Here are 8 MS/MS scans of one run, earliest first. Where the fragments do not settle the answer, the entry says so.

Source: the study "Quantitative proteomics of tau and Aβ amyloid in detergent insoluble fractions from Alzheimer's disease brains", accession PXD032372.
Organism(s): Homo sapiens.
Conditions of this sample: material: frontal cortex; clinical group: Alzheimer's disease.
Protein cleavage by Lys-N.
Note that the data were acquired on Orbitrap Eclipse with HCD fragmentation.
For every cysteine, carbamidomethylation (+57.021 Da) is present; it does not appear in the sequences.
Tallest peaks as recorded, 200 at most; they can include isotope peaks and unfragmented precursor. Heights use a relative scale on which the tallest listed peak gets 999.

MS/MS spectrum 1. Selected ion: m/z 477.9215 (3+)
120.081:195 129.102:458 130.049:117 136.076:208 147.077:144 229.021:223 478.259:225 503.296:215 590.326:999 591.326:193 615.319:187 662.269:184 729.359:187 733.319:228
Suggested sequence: KQTEQNISSRIQ
Probability: 0.90
Next best: nothing close
Fragment ions: b2-H2O²⁺ (120.081), y1-NH3 (130.049), y1 (147.077), y4 (503.296), y5 (590.326), y5 13C (591.326), b5 (615.319), b6 (729.359)

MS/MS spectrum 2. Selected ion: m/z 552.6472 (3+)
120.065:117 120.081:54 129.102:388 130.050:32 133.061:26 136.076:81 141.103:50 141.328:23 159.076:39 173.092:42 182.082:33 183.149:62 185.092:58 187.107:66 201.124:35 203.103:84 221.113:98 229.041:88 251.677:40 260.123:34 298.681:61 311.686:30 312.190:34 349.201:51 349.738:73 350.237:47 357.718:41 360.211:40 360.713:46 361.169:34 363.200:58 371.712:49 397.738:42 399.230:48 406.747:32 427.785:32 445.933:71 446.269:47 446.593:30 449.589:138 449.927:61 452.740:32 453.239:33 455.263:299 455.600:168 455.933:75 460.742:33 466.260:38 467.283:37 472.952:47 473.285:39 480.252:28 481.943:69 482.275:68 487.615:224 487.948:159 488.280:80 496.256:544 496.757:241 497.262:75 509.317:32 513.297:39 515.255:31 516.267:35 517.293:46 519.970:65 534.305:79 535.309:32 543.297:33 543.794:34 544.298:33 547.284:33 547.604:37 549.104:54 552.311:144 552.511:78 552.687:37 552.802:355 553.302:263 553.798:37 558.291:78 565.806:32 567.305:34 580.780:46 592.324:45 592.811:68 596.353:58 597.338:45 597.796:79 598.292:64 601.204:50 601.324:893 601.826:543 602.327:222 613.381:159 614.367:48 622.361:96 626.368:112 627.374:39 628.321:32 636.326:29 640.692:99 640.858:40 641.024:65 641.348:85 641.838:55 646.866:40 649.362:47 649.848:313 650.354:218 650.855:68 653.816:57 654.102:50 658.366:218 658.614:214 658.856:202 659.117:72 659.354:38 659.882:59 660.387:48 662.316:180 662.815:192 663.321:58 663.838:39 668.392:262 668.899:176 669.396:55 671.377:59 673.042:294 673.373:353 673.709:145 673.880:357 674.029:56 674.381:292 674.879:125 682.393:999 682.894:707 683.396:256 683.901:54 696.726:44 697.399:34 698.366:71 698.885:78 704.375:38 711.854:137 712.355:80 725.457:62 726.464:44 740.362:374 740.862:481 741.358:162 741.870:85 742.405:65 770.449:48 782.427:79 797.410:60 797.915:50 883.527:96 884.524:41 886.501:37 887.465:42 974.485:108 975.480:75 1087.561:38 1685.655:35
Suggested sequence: KRAGVTCIVLPAENK
Probability: 0.45
Next best: nothing close
Fragment ions: y1-H2O (129.102), b6-NH3²⁺ (298.681), y5 (558.291), b6-NH3 (596.353), b6 (613.381), y12-H2O²⁺ (641.838), y6 (671.377), y7 (770.449), y8 (883.527), y8 13C (884.524), b8 (886.501)

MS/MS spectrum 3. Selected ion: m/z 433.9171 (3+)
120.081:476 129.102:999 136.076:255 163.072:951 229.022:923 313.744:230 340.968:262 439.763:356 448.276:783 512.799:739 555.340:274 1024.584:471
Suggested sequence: KAARLQINELSG
Probability: 0.90
Next best: nothing close
Fragment ions: y2 (163.072), b8-NH3²⁺ (439.763), b8²⁺ (448.276), b9²⁺ (512.799), b9 (1024.584)

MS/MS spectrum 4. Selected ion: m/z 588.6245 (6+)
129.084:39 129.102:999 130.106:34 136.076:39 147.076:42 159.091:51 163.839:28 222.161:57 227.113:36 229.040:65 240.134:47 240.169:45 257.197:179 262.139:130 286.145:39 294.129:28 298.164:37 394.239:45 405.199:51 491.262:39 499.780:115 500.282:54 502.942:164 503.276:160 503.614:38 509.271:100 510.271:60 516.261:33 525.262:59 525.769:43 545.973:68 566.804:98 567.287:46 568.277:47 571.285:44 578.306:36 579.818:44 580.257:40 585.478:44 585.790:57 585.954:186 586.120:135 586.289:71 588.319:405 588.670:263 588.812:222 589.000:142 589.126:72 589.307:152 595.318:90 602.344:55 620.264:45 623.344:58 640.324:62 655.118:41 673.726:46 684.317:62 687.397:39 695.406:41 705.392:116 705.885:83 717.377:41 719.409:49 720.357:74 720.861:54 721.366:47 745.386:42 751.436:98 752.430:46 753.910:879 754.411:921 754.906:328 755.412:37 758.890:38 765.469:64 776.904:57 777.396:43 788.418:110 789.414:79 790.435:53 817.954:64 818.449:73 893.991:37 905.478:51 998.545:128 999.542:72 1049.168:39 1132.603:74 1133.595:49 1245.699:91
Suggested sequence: no peptide assigned

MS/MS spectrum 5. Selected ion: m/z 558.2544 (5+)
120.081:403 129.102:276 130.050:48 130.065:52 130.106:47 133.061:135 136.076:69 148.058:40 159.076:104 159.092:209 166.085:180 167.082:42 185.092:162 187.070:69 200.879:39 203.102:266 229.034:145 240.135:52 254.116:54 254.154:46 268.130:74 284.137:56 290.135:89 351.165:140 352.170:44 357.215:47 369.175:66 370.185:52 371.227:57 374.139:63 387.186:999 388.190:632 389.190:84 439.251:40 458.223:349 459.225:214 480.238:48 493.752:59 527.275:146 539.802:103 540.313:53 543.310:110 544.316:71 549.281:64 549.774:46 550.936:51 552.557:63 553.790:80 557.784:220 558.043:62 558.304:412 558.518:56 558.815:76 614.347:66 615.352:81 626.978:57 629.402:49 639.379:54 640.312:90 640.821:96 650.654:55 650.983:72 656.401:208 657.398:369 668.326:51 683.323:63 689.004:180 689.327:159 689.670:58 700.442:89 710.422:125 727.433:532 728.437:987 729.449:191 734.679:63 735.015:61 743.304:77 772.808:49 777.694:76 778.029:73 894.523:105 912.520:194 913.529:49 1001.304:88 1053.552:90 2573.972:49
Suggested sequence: no peptide assigned

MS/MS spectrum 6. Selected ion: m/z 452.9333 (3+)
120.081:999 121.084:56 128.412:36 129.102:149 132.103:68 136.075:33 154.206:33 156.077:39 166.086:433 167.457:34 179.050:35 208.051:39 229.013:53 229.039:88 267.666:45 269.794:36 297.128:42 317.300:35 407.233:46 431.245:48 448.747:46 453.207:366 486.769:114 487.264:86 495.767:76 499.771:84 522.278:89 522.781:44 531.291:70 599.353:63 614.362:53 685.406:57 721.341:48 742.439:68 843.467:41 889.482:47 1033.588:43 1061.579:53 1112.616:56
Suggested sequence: KAELSRQLEGIL
Probability: 0.90
Next best: nothing close
Fragment ions: y1 (132.103), b7²⁺ (407.233), y4 (431.245), b6 (685.406), b10 (1112.616)

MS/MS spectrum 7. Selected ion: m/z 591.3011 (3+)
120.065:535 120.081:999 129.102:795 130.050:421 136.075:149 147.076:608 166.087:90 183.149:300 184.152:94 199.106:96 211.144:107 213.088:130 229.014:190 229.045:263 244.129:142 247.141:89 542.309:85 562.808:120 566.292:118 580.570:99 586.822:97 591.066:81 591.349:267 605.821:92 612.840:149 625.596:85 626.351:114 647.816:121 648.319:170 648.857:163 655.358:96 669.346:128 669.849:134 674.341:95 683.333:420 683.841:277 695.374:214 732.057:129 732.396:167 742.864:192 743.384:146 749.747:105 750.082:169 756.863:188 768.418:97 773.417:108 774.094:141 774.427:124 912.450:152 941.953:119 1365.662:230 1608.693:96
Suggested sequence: KSVTDSIRDEYAFLQ
Probability: 0.90
Next best: nothing close
Fragment ions: immonium F (120.081), y1-NH3 (130.050), immonium Y (136.075), y1 (147.076), b2-NH3 (199.106), b11²⁺ (647.816), b11²⁺ 13C (648.319), b12²⁺ (683.333), b12²⁺ 13C (683.841), b13²⁺ (756.863), b12 (1365.662)

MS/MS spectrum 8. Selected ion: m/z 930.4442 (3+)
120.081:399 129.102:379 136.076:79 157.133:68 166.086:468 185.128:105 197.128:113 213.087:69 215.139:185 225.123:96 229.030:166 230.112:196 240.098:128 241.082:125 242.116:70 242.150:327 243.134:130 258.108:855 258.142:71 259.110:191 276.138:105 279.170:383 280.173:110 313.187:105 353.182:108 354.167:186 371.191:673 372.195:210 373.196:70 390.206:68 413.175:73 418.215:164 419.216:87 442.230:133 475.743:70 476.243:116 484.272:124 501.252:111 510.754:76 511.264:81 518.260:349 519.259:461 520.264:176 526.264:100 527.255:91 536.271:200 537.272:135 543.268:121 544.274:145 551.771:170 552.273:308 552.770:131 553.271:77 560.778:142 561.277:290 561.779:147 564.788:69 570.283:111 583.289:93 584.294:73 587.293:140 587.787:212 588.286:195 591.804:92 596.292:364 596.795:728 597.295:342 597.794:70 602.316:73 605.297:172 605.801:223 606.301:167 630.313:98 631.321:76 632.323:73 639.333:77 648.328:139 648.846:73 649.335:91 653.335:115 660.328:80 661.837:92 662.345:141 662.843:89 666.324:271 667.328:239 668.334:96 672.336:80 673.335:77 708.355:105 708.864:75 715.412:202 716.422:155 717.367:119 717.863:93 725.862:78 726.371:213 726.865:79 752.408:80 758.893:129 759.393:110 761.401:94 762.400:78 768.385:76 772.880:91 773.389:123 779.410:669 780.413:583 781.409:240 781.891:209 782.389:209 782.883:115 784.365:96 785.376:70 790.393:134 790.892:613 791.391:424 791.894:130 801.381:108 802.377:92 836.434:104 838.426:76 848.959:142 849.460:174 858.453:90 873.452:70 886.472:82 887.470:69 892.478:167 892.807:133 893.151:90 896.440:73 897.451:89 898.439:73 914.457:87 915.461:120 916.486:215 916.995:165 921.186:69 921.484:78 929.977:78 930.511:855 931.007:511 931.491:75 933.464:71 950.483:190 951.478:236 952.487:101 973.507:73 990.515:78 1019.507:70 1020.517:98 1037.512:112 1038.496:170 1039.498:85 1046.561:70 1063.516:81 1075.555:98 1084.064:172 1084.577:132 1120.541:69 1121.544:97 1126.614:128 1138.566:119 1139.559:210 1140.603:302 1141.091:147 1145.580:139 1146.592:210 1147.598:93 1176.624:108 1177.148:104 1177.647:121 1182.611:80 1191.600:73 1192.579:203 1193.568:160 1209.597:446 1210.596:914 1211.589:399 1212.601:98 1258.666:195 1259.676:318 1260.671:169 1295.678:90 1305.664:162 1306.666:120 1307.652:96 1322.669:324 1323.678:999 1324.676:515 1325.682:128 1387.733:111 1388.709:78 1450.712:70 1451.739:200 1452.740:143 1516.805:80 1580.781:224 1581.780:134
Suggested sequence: KEYLQDRM(ox)EETKELITEKMEET
Probability: 0.30
Next best: nothing close
Fragment ions: immonium Y (136.076), b2 (258.142), b5 (662.345), y12-H2O²⁺ (717.367), y12-H2O²⁺ 13C (717.863), y12²⁺ (726.371), y13-H2O²⁺ (781.891), y13-H2O²⁺ 13C (782.389), y13-H2O²⁺ 13C2 (782.883), y13²⁺ (790.892), y13²⁺ 13C (791.391), y13²⁺ 13C2 (791.894), b14-H2O²⁺ (896.440), b7-H2O (915.461), y9-H2O (1075.555), b18²⁺ (1141.091), y12 (1451.739), y12 13C (1452.740), y13 (1580.781), y13 13C (1581.780)